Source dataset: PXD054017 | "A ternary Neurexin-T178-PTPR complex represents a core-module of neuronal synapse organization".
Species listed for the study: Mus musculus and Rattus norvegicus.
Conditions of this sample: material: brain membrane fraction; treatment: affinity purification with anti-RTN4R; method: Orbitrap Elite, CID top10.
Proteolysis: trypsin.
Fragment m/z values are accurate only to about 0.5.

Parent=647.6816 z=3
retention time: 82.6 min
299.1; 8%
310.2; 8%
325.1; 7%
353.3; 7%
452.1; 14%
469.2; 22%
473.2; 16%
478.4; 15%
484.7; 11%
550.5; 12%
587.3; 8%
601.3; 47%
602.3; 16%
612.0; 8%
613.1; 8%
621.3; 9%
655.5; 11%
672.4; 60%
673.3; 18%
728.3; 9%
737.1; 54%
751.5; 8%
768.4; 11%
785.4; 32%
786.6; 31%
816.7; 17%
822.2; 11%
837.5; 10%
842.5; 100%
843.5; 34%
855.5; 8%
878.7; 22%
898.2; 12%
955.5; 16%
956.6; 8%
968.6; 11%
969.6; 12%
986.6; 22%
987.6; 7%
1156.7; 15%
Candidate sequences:
1. ANLAVWLSMIGLAQYYK (0.99)
Calculated monoisotopic mass: 1940.0230 Da
Error: -0.0 ppm
Explained intensity: 80%
Backbone bonds with an ion: 13 of 16
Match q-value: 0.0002
Measured neutral mass: 1940.023 Da
Peak assignments: 310.2 -> y2 | 473.2 -> y3 | 601.3 -> y4 | 672.4 -> y5 | 785.4 -> y6 | 842.5 -> y7 | 955.5 -> y8 | 478.4 -> y8^2+ | 587.3 -> y10^2+ | 737.1 -> y12^2+ | 822.2 -> y14^2+ | 878.7 -> y15^2+ | 299.1 -> b3 | 768.4 -> b7 | 855.5 -> b8 | 986.6 -> b9 | 550.5 -> b10^2+ | 1156.7 -> b11 | 816.7 -> b15^2+ | 898.2 -> b16^2+ | 353.3 -> b4-NH3 | 751.5 -> b7-NH3 | 968.6 -> b9-H2O | 602.3 -> y4 isotope | 673.3 -> y5 isotope | 843.5 -> y7 isotope | 956.6 -> y8 isotope | 987.6 -> b9 isotope